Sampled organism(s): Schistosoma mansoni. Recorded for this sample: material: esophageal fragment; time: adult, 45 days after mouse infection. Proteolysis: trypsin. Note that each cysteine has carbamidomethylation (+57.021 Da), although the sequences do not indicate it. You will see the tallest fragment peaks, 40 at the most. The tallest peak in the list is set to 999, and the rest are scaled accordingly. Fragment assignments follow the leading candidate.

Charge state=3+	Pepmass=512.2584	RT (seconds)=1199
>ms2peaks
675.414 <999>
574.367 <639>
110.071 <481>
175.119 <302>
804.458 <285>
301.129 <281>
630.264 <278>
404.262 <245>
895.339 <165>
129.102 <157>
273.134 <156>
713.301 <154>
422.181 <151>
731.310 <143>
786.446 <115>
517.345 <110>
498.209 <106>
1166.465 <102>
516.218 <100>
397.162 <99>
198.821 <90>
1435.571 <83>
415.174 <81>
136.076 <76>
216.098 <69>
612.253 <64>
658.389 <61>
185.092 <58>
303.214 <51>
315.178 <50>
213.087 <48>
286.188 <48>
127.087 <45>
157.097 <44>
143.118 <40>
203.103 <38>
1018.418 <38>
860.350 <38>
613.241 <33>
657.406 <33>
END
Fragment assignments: [(175.119, "y1"), (303.214, "y2"), (404.262, "y3"), (517.345, "y4"), (574.367, "y5"), (675.414, "y6"), (804.458, "y7"), (301.129, "b2"), (415.174, "b3"), (516.218, "b4"), (630.264, "b5"), (731.310, "b6"), (860.350, "b7"), (1018.418, "b9"), (286.188, "y2-NH3"), (657.406, "y6-H2O"), (658.389, "y6-NH3"), (786.446, "y7-H2O"), (397.162, "b3-H2O"), (498.209, "b4-H2O"), (612.253, "b5-H2O"), (613.241, "b5-NH3"), (713.301, "b6-H2O"), (273.134, "a2"), (216.098, "NT internal"), (110.071, "imm. H"), (136.076, "imm. Y")]
Ranked matches:
1. HYNTNTETGLTKR 99%
Modified residues: none
Precursor error: -0.1 ppm
Explained intensity: 83%
Cleavages seen: 11 of 12
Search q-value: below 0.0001
From protein: Calcium-transporting ATPase (SMA1, Q27779)
Protein's organism: Schistosoma mansoni
Likely also present: VGPDDRPTCDCSR (3+), giving b2 157.097, y3 422.181, y7 895.339, y9 1166.465, y12 1435.571